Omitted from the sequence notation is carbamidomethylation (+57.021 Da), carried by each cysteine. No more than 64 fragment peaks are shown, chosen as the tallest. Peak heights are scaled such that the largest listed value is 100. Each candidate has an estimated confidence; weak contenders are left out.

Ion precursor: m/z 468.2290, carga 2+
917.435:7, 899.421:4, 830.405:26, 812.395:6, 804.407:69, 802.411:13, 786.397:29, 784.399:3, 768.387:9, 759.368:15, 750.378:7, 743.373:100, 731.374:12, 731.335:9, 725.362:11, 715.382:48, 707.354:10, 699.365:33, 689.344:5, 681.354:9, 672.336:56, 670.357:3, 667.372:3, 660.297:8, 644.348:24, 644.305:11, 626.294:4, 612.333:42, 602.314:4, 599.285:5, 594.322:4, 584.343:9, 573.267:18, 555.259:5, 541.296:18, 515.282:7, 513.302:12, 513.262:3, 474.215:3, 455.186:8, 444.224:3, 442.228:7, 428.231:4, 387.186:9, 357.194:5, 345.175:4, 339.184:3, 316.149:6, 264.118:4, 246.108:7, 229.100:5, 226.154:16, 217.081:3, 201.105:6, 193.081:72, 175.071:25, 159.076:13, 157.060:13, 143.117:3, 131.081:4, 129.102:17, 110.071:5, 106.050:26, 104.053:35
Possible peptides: {"MPKSEVASS": "99%"}
Cleavages seen: 8 of 8
Protein match: Oxysterol-binding protein-related protein 11 (OSBPL11, Q9BXB4)
Protein positions: 463-471
Order not shown by the fragments: none
Annotation: [(106.050, "y1"), (193.081, "y2"), (264.118, "y3"), (707.354, "y7"), (804.407, "y8"), (229.100, "b2"), (357.194, "b3"), (444.224, "b4"), (573.267, "b5"), (672.336, "b6"), (743.373, "b7"), (830.405, "b8"), (175.071, "y2-H2O"), (246.108, "y3-H2O"), (345.175, "y4-H2O"), (474.215, "y5-H2O"), (689.344, "y7-H2O"), (786.397, "y8-H2O"), (339.184, "b3-H2O"), (555.259, "b5-H2O"), (725.362, "b7-H2O"), (812.395, "b8-H2O"), (201.105, "a2"), (715.382, "a7"), (802.411, "a8"), (131.081, "int AS-CO"), (159.076, "int AS"), (217.081, "int SE"), (226.154, "int PK"), (316.149, "int SEV"), (387.186, "int SEVA"), (442.228, "int PKSE"), (541.296, "int PKSEV"), (612.333, "int PKSEVA"), (104.053, "Imm-M")]

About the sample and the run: Sample conditions: organism: Homo sapiens infected with Mycobacterium bovis BCG; strain: THP-1; material: macrophage-like cells (PMA-differentiated); treatment: infection with BCG-GFP; extract: HLA class I-bound peptides (W6/32 immunoprecipitation); fraction: pooled odd HPLC fractions. The peptides went into the measurement without being digested by a protease. The measurements were made on Orbitrap Fusion Lumos.